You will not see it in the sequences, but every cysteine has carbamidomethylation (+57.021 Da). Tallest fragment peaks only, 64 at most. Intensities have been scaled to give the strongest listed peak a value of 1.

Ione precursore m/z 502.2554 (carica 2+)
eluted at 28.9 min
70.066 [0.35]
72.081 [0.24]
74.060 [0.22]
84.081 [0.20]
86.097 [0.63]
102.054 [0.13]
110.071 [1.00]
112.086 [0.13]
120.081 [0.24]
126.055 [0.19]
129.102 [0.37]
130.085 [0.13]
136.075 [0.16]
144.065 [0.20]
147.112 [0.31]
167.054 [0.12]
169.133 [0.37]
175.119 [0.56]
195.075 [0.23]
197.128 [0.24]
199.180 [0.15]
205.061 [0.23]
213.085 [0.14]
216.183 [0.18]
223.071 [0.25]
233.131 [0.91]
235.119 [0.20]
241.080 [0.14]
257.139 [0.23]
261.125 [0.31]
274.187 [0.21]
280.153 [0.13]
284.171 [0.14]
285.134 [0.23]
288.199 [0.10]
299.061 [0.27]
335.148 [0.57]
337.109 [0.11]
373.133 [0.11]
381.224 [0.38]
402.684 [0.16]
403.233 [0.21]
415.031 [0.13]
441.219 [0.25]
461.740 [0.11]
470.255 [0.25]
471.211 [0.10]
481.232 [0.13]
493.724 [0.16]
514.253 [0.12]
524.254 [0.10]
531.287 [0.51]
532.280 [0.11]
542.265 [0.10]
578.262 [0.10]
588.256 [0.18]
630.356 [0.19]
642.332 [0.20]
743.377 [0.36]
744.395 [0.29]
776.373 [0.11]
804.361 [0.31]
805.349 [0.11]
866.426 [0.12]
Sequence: M(ox)LTFNPHK - 99%
PTMs: oxidation on M1
Calculated monoisotopic mass: 1002.4957 Da
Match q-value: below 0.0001
Residues whose order the peaks leave open: M1-L2, F4-N5
Explained peaks:
70.066 [0.35] <immonium P>
72.081 [0.24] <?>
74.060 [0.22] <immonium T>
84.081 [0.20] <immonium K-NH3>
86.097 [0.63] <immonium L/I>
102.054 [0.13] <?>
110.071 [1.00] <immonium H>
112.086 [0.13] <?>
120.081 [0.24] <immonium F>
126.055 [0.19] <?>
129.102 [0.37] <y(1)-H2O>
130.085 [0.13] <y(1)-NH3>
136.075 [0.16] <?>
144.065 [0.20] <?>
147.112 [0.31] <y(1)>
167.054 [0.12] <?>
169.133 [0.37] <?>
175.119 [0.56] <?>
195.075 [0.23] <?>
197.128 [0.24] <b(2)-CH4SO>
199.180 [0.15] <?>
205.061 [0.23] <?>
213.085 [0.14] <?>
216.183 [0.18] <?>
223.071 [0.25] <?>
233.131 [0.91] <a(2)>
235.119 [0.20] <?>
241.080 [0.14] <?>
257.139 [0.23] <?>
261.125 [0.31] <b(2)>
274.187 [0.21] <?>
280.153 [0.13] <?>
284.171 [0.14] <y(2)>
285.134 [0.23] <?>
288.199 [0.10] <?>
299.061 [0.27] <?>
335.148 [0.57] <?>
337.109 [0.11] <?>
373.133 [0.11] <?>
381.224 [0.38] <y(3)>
402.684 [0.16] <?>
403.233 [0.21] <?>
415.031 [0.13] <?>
441.219 [0.25] <?>
461.740 [0.11] <?>
470.255 [0.25] <p-CH4SO^2>
471.211 [0.10] <?>
481.232 [0.13] <?>
493.724 [0.16] <?>
514.253 [0.12] <?>
524.254 [0.10] <?>
531.287 [0.51] <?>
532.280 [0.11] <?>
542.265 [0.10] <?>
578.262 [0.10] <?>
588.256 [0.18] <?>
630.356 [0.19] <?>
642.332 [0.20] <y(5)>
743.377 [0.36] <y(6)>
744.395 [0.29] <?>
776.373 [0.11] <?>
804.361 [0.31] <?>
805.349 [0.11] <?>
866.426 [0.12] <?>

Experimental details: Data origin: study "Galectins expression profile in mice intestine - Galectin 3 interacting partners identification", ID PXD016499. The sample comes from Mus musculus. Conditions of this sample: strain: C57BL/6; material: jejunum enterocytes. The digestion used trypsin. Dissociation method: HCD.